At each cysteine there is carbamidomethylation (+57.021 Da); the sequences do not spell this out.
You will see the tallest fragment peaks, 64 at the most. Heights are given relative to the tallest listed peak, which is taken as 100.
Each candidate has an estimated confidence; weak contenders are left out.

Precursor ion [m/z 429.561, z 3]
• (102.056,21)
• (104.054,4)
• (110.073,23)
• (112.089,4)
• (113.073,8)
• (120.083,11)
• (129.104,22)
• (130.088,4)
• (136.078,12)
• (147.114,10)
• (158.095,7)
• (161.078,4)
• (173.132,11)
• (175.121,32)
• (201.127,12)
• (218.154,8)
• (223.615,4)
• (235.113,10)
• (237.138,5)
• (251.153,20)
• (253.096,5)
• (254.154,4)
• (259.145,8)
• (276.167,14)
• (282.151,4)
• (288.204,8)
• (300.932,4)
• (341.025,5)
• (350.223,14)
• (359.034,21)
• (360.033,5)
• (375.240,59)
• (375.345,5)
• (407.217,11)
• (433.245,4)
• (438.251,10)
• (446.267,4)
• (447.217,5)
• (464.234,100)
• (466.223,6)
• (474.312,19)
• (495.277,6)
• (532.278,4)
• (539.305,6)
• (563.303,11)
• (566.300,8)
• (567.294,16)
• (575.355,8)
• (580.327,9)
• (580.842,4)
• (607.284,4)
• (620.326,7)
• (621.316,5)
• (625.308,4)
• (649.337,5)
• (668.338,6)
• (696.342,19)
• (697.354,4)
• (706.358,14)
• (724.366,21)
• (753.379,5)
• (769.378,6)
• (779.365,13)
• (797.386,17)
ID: LHVTDTGVGMTR (99%)
Calculated mass: 1285.6449 Da; Bonds covered: 8 of 11; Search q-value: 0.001; Cleavage: one end was not made by the enzyme; Residues whose order the peaks leave open: L1-H2, T4-D5, G9-M10
Annotation:
- 175.121: y1 +R
- 276.167: y2 +T
- 464.234: y4 +GM
- 563.303: y5 +V
- 620.326: y6 +G
- 251.153: b2 +LH
- 350.223: b3 +V
- 566.300: b5 +TD
- 724.366: b7 +TG
- 158.095: y1-17
- 259.145: y2-17
- 223.615: y4-18^2
- 649.337: b6-18
- 706.358: b7-18
- 104.054: Imm-M
- 110.073: Imm-H
- 112.089: Imm-R-17

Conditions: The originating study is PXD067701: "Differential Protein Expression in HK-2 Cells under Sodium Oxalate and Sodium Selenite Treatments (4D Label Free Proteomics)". Source organism: Homo sapiens. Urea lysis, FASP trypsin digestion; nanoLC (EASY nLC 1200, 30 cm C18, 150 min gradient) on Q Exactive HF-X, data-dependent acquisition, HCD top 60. Sample details: strain: HK-2; material: cells. Proteolysis was carried out with trypsin. Dissociation method: HCD.